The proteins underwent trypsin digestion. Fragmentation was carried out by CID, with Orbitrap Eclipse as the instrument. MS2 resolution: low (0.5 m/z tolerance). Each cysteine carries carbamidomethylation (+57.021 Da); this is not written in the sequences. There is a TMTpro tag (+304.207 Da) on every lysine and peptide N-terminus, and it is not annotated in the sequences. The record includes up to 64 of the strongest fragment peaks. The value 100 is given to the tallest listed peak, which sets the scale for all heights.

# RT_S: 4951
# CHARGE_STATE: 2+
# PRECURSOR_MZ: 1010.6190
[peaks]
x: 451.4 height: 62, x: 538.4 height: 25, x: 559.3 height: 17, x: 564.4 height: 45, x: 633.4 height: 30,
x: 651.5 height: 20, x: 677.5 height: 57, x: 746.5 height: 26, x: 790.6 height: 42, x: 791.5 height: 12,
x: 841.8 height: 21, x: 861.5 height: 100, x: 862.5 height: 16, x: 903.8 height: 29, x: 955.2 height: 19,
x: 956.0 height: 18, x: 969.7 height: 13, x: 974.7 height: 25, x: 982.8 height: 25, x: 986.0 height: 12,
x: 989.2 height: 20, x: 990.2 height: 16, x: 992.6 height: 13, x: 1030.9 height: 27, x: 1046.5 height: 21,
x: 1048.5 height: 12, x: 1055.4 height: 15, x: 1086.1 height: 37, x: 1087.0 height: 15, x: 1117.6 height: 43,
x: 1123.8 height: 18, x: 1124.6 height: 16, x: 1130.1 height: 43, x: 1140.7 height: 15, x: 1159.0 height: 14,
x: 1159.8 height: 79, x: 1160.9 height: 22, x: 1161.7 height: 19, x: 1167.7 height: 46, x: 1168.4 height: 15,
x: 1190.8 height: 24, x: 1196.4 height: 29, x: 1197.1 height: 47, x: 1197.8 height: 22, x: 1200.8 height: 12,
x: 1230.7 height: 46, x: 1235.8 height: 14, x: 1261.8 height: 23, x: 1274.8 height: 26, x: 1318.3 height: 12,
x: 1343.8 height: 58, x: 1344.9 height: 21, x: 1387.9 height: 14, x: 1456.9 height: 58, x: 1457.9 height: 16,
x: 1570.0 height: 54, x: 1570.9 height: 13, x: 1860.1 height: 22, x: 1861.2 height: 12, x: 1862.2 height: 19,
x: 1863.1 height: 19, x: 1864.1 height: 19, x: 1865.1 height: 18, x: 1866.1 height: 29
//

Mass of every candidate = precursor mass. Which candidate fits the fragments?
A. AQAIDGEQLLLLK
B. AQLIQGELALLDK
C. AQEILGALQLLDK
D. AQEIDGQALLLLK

D (AQEIDGQALLLLK).

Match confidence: 0.99
Assignments: 451.4 (y1) | 564.4 (y2) | 677.5 (y3) | 790.6 (y4) | 903.8 (y5) | 974.7 (y6) | 1159.8 (y8) | 1274.8 (y9) | 1387.9 (y10) | 633.4 (b3) | 746.5 (b4) | 861.5 (b5) | 1046.5 (b7) | 1117.6 (b8) | 1230.7 (b9) | 1343.8 (b10) | 1456.9 (b11) | 1570.0 (b12) | 791.5 (y4 13C) | 862.5 (b5 13C) | 1160.9 (y8 13C) | 1344.9 (b10 13C) | 1457.9 (b11 13C) | 1570.9 (b12 13C)